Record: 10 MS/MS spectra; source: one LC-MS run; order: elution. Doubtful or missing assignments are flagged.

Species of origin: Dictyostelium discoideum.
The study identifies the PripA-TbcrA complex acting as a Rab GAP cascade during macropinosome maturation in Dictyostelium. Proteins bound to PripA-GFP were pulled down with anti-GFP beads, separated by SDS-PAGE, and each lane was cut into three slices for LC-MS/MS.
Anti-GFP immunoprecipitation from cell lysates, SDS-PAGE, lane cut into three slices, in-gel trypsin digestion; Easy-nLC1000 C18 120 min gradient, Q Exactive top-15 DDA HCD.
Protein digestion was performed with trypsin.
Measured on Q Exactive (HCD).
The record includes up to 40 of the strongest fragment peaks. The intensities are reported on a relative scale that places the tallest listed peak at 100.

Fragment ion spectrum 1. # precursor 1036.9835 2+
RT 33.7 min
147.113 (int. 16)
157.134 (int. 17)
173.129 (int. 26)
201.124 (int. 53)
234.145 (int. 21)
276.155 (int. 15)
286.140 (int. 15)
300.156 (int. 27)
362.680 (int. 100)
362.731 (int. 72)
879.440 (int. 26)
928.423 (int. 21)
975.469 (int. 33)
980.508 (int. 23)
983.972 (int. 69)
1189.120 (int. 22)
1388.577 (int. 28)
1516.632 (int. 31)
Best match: SLLDKESNEESTEVDYSK [90%]
Modifications: none | Precursor error: +4.4 ppm | Bond coverage: 5 of 17 | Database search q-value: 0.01 | Observed mass: 2071.952 Da | Order not shown by the fragments: S1-L2, L3-K5, E6-E10, S11-Y16
Fragment assignments:
147.113 (int. 16) <y1>
157.134 (int. 17) <?>
173.129 (int. 26) <a2>
201.124 (int. 53) <b2>
234.145 (int. 21) <y2>
276.155 (int. 15) <?>
286.140 (int. 15) <?>
300.156 (int. 27) <?>
362.680 (int. 100) <?>
362.731 (int. 72) <?>
879.440 (int. 26) <?>
928.423 (int. 21) <y8>
975.469 (int. 33) <?>
980.508 (int. 23) <?>
983.972 (int. 69) <?>
1189.120 (int. 22) <?>
1388.577 (int. 28) <?>
1516.632 (int. 31) <y13>

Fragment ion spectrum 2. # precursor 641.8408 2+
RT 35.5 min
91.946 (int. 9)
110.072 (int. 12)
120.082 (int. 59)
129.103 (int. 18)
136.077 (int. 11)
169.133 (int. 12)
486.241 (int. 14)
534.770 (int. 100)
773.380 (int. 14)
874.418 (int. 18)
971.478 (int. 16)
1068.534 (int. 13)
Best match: LTPPTGDELPSR [90%]
Modifications: none | Precursor error: +8.2 ppm | Bond coverage: 4 of 11 | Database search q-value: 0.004 | Observed mass: 1281.667 Da | Order not shown by the fragments: L1-T2, G6-R12
Fragment assignments:
91.946 (int. 9) <?>
110.072 (int. 12) <?>
120.082 (int. 59) <?>
129.103 (int. 18) <?>
136.077 (int. 11) <?>
169.133 (int. 12) <?>
486.241 (int. 14) <y9^2+>
534.770 (int. 100) <y10^2+>
773.380 (int. 14) <y7>
874.418 (int. 18) <y8>
971.478 (int. 16) <y9>
1068.534 (int. 13) <y10>

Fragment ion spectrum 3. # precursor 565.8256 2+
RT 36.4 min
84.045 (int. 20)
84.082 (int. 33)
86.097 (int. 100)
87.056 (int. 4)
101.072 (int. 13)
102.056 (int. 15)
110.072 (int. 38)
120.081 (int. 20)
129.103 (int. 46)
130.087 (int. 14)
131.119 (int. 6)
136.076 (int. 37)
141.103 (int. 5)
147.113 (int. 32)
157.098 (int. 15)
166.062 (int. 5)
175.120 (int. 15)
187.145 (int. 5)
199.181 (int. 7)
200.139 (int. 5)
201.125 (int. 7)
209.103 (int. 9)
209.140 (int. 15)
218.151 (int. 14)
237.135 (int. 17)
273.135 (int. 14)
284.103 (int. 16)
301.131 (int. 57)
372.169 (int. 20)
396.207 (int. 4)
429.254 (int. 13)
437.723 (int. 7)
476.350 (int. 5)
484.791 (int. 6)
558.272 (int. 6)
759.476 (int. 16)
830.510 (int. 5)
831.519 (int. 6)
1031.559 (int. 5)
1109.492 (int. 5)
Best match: YHAPALFIAK [80%]
Observed mass: 1129.637 Da
Fragment assignments:
84.045 (int. 20) <?>
84.082 (int. 33) <imm. K-NH3>
86.097 (int. 100) <imm. L/I>
87.056 (int. 4) <?>
101.072 (int. 13) <?>
102.056 (int. 15) <?>
110.072 (int. 38) <imm. H>
120.081 (int. 20) <imm. F>
129.103 (int. 46) <y1-H2O>
130.087 (int. 14) <y1-NH3>
131.119 (int. 6) <?>
136.076 (int. 37) <imm. Y>
141.103 (int. 5) <?>
147.113 (int. 32) <y1>
157.098 (int. 15) <?>
166.062 (int. 5) <?>
175.120 (int. 15) <?>
187.145 (int. 5) <?>
199.181 (int. 7) <?>
200.139 (int. 5) <y2-H2O>
201.125 (int. 7) <y2-NH3>
209.103 (int. 9) <int(HA)>
209.140 (int. 15) <?>
218.151 (int. 14) <y2>
237.135 (int. 17) <?>
273.135 (int. 14) <a2>
284.103 (int. 16) <?>
301.131 (int. 57) <b2>
372.169 (int. 20) <b3>
396.207 (int. 4) <?>
429.254 (int. 13) <int(PALF)>
437.723 (int. 7) <?>
476.350 (int. 5) <?>
484.791 (int. 6) <?>
558.272 (int. 6) <?>
759.476 (int. 16) <y7>
830.510 (int. 5) <y8>
831.519 (int. 6) <?>
1031.559 (int. 5) <?>
1109.492 (int. 5) <?>

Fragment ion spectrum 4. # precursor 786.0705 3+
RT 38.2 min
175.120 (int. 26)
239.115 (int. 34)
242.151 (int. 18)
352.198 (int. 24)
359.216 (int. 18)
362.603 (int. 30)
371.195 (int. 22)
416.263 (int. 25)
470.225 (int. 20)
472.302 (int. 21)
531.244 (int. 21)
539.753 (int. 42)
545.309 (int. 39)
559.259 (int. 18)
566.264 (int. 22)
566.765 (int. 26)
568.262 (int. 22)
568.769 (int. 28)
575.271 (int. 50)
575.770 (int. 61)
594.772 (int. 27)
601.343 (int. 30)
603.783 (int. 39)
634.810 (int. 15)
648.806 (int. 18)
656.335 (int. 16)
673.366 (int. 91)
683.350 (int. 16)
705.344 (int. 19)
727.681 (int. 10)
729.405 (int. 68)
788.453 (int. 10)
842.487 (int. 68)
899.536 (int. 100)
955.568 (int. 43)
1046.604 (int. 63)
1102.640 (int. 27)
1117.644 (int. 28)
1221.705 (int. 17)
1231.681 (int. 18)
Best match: not identified
Observed mass: 2355.190 Da

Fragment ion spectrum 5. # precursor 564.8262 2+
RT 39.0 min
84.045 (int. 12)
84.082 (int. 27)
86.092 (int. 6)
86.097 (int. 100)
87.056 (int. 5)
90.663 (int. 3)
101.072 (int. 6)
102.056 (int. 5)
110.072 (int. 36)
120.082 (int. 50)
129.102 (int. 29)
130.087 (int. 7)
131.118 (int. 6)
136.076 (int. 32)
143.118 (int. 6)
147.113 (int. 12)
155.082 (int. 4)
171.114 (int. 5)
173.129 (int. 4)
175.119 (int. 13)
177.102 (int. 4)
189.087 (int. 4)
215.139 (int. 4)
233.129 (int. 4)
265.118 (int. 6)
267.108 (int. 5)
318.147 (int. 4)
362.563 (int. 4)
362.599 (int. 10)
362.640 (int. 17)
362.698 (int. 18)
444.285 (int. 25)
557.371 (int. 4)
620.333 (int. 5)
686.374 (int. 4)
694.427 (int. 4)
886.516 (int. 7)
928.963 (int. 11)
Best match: TSFVHIPSIK [85%]
Modifications: none | Precursor error: +3.5 ppm | Bond coverage: 5 of 9 | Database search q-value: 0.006 | Observed mass: 1127.638 Da | Order not shown by the fragments: T1-S2, F3-V4, P7-I9
Fragment assignments:
84.045 (int. 12) <?>
84.082 (int. 27) <imm. K-NH3>
86.092 (int. 6) <?>
86.097 (int. 100) <imm. L/I>
87.056 (int. 5) <?>
90.663 (int. 3) <?>
101.072 (int. 6) <?>
102.056 (int. 5) <?>
110.072 (int. 36) <imm. H>
120.082 (int. 50) <imm. F>
129.102 (int. 29) <y1-H2O>
130.087 (int. 7) <y1-NH3>
131.118 (int. 6) <?>
136.076 (int. 32) <?>
143.118 (int. 6) <?>
147.113 (int. 12) <y1>
155.082 (int. 4) <?>
171.114 (int. 5) <?>
173.129 (int. 4) <?>
175.119 (int. 13) <?>
177.102 (int. 4) <?>
189.087 (int. 4) <b2>
215.139 (int. 4) <?>
233.129 (int. 4) <?>
265.118 (int. 6) <?>
267.108 (int. 5) <?>
318.147 (int. 4) <b3-H2O>
362.563 (int. 4) <?>
362.599 (int. 10) <?>
362.640 (int. 17) <?>
362.698 (int. 18) <?>
444.285 (int. 25) <y4>
557.371 (int. 4) <y5>
620.333 (int. 5) <?>
686.374 (int. 4) <?>
694.427 (int. 4) <y6>
886.516 (int. 7) <?>
928.963 (int. 11) <?>

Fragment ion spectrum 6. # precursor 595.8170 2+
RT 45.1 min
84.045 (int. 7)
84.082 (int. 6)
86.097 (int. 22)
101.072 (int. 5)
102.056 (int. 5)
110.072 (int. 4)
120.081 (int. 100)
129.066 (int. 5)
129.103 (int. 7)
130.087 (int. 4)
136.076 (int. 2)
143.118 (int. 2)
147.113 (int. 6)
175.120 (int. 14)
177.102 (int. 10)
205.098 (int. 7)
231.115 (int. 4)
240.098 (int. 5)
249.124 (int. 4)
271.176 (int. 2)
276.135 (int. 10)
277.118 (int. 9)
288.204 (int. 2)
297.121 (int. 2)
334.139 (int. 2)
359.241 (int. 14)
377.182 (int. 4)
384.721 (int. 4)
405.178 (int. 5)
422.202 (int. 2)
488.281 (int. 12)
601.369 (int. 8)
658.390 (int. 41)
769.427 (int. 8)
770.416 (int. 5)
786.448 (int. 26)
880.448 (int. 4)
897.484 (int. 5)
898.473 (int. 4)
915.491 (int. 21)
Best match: unassigned
Observed mass: 1189.619 Da

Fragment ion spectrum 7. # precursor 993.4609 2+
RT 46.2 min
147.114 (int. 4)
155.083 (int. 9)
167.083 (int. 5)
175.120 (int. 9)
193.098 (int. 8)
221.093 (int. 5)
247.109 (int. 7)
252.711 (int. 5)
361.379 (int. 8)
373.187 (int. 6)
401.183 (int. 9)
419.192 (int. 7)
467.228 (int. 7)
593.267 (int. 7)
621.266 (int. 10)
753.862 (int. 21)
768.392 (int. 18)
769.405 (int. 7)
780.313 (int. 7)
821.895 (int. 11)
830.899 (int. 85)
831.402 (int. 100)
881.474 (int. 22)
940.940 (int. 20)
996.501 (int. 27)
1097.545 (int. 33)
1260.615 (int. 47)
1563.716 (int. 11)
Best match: unidentified
Observed mass: 1984.907 Da

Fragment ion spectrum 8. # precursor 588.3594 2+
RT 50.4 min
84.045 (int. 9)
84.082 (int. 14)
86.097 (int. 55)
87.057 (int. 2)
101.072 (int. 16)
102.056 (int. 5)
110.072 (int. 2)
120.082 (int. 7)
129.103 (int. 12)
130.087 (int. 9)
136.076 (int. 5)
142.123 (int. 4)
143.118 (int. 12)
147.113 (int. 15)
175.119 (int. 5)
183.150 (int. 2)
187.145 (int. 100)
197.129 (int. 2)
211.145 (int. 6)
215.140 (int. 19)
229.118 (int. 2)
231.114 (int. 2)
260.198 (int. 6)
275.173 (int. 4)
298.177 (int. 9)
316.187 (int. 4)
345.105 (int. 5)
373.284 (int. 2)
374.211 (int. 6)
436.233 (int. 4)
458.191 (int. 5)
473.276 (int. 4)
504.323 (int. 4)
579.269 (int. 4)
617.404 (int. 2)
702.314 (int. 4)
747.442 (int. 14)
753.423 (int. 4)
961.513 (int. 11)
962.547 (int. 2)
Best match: TITLPLYVQK [80%]
Observed mass: 1174.704 Da
Fragment assignments:
84.045 (int. 9) <imm. Q-NH3>
84.082 (int. 14) <imm. K-NH3>
86.097 (int. 55) <imm. L/I>
87.057 (int. 2) <?>
101.072 (int. 16) <imm. Q>
102.056 (int. 5) <?>
110.072 (int. 2) <?>
120.082 (int. 7) <?>
129.103 (int. 12) <y1-H2O>
130.087 (int. 9) <y1-NH3>
136.076 (int. 5) <imm. Y>
142.123 (int. 4) <?>
143.118 (int. 12) <?>
147.113 (int. 15) <y1>
175.119 (int. 5) <?>
183.150 (int. 2) <int(LP-CO)>
187.145 (int. 100) <a2>
197.129 (int. 2) <b2-H2O>
211.145 (int. 6) <int(LP)>
215.140 (int. 19) <b2>
229.118 (int. 2) <?>
231.114 (int. 2) <?>
260.198 (int. 6) <?>
275.173 (int. 4) <y2>
298.177 (int. 9) <b3-H2O>
316.187 (int. 4) <b3>
345.105 (int. 5) <?>
373.284 (int. 2) <?>
374.211 (int. 6) <int(PLY)>
436.233 (int. 4) <?>
458.191 (int. 5) <?>
473.276 (int. 4) <int(PLYV)>
504.323 (int. 4) <?>
579.269 (int. 4) <?>
617.404 (int. 2) <?>
702.314 (int. 4) <?>
747.442 (int. 14) <y6>
753.423 (int. 4) <?>
961.513 (int. 11) <?>
962.547 (int. 2) <?>

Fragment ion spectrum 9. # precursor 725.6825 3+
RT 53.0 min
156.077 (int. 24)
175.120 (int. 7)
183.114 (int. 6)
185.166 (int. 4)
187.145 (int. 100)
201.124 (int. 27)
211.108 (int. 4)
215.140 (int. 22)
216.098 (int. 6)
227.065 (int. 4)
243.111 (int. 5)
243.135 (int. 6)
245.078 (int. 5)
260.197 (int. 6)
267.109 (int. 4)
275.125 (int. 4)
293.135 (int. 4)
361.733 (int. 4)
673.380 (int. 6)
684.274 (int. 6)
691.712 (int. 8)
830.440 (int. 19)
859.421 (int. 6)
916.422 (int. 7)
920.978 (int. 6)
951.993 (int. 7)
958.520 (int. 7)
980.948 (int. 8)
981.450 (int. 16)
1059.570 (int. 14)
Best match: TIEDLNQLQHAIDFDEHH [90%]
Modifications: none | Precursor error: +10.5 ppm | Bond coverage: 5 of 17 | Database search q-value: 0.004 | Observed mass: 2174.026 Da | Order not shown by the fragments: T1-I2, D4-D13, F14-E16
Fragment assignments:
156.077 (int. 24) <y1>
175.120 (int. 7) <?>
183.114 (int. 6) <?>
185.166 (int. 4) <?>
187.145 (int. 100) <a2>
201.124 (int. 27) <?>
211.108 (int. 4) <?>
215.140 (int. 22) <b2>
216.098 (int. 6) <?>
227.065 (int. 4) <int(ED-H2O)>
243.111 (int. 5) <int(NQ)>
243.135 (int. 6) <int(IE)>
245.078 (int. 5) <int(ED)>
260.197 (int. 6) <?>
267.109 (int. 4) <int(EH)>
275.125 (int. 4) <y2-H2O>
293.135 (int. 4) <y2>
361.733 (int. 4) <?>
673.380 (int. 6) <?>
684.274 (int. 6) <y5>
691.712 (int. 8) <?>
830.440 (int. 19) <?>
859.421 (int. 6) <?>
916.422 (int. 7) <y15^2+>
920.978 (int. 6) <?>
951.993 (int. 7) <?>
958.520 (int. 7) <?>
980.948 (int. 8) <y16^2+>
981.450 (int. 16) <y16^2+ M+1>
1059.570 (int. 14) <?>

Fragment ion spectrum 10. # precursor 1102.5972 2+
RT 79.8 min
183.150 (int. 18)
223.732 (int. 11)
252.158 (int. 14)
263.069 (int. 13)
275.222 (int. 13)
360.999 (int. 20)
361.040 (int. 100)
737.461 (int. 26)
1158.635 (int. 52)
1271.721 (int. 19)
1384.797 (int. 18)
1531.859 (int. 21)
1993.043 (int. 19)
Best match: LHDGYSFIIEKEVSALLNR [60%]
Observed mass: 2203.180 Da
Fragment assignments:
183.150 (int. 18) <?>
223.732 (int. 11) <?>
252.158 (int. 14) <?>
263.069 (int. 13) <?>
275.222 (int. 13) <?>
360.999 (int. 20) <?>
361.040 (int. 100) <?>
737.461 (int. 26) <?>
1158.635 (int. 52) <y10>
1271.721 (int. 19) <y11>
1384.797 (int. 18) <y12>
1531.859 (int. 21) <y13>
1993.043 (int. 19) <?>